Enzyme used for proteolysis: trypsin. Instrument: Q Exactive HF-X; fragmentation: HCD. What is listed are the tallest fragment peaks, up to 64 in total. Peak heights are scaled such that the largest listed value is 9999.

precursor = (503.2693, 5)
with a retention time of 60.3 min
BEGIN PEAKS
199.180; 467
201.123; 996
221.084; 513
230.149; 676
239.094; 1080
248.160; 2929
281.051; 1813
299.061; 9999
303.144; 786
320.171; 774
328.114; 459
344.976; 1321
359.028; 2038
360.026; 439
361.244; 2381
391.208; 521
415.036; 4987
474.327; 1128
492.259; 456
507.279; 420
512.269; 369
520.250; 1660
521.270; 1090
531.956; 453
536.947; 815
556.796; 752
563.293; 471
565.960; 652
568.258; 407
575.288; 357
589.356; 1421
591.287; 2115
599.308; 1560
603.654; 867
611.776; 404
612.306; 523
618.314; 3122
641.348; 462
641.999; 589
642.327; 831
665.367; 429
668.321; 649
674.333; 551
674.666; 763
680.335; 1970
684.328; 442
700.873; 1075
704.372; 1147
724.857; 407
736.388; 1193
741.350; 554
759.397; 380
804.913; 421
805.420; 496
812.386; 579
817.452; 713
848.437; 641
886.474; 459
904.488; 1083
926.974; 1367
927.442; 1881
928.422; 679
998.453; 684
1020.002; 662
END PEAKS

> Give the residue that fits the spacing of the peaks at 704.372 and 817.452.
Spacing 113.080 -> leucine or isoleucine (L/I), residue mass 113.084.

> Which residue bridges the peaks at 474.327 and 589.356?
Subtraction gives 115.029, which matches the residue mass of aspartate (D) (115.027).

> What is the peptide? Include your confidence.
YRAEALLSHAPRLDSDGADLLTK (prob. 99%)

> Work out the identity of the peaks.
internal LS: 201.123
y2-18: 230.149
y2: 248.160
b2-17: 303.144
b2: 320.171
y3: 361.244
b3: 391.208
y4: 474.327
a4: 492.259
b9-18^2+: 512.269
b4: 520.250
b14^3+: 531.956
y15^3+: 536.947
b10^2+: 556.796
a5: 563.293
y16^3+: 565.960
y5: 589.356
b5: 591.287
b16^3+: 599.308
y17^3+: 603.654
b17^3+: 618.314
y18^3+: 641.348
b18^3+: 641.999
b19^3+: 680.335
internal PRLDSD: 684.328
y13^2+: 700.873
b6: 704.372
y14^2+: 736.388
y15^2+: 804.913
y15^2+ isotope: 805.420
b7: 817.452
y16^2+: 848.437
b8-18: 886.474
b8: 904.488
b17^2+: 926.974
b19^2+: 1020.002

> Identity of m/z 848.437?
The peak at m/z 848.437 is y16^2+: the last 16 residues (SHAPRLDSDGADLLTK), charge 2+.